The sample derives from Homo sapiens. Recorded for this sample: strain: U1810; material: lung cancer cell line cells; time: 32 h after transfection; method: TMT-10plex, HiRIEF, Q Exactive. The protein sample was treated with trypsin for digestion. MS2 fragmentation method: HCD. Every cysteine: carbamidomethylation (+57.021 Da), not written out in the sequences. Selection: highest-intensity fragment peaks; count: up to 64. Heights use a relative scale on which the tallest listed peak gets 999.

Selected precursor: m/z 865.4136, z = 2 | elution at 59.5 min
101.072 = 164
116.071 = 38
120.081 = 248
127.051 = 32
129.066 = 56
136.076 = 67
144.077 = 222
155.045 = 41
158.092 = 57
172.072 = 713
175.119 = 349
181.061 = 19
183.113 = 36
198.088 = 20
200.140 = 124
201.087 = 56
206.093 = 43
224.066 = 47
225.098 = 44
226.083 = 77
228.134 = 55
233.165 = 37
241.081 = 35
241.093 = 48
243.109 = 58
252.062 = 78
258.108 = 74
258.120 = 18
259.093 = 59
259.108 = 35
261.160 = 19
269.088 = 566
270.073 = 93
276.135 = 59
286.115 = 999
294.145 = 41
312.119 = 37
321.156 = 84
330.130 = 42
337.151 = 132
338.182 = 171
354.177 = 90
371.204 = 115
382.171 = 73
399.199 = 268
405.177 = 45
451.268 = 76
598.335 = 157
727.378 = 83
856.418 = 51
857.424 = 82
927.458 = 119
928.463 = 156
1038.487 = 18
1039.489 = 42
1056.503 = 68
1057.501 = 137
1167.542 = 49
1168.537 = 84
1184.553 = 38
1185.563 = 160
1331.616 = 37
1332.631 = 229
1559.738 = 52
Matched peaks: 175.119 (y1+ +R), 338.182 (y2+ +Y), 451.268 (y3+ +L), 598.335 (y4+ +F), 727.378 (y5+ +E), 856.418 (y6+ +E), 927.458 (y7+ +A), 1056.503 (y8+ +E), 1184.553 (y9+ +Q), 1331.616 (y10+ +F), 172.072 (b1+ +(carb)-Q), 286.115 (b2+ +N), 399.199 (b3+ +L), 158.092 (y1-NH3+), 321.156 (y2-NH3+), 1038.487 (y8-H2O+), 1167.542 (y9-NH3+), 269.088 (b2-NH3+), 382.171 (b3-NH3+), 144.077 (a1+), 258.120 (a2+), 371.204 (a3+), 200.140 (internal-NL-CO), 201.087 (internal-EA), 228.134 (internal-NL), 233.165 (internal-LF-CO), 241.081 (internal-EE-H2O), 258.108 (internal-QE), 259.093 (internal-EE), 261.160 (internal-LF), 276.135 (internal-FQ), 312.119 (internal-EAE-H2O), 330.130 (internal-EAE), 405.177 (internal-FQE), 101.072 (immonium Q), 120.081 (immonium F), 136.076 (immonium Y)
Assignment: (carb)-QNLFQEAEEFLYR (99%)
Modified residues: carbamylation on the N-terminus
Chemical formula: C78H112N20O25
Calculated mass: 1728.8107 Da
Mass error: +1.1 ppm
Matched intensity: 73%
Species: Homo sapiens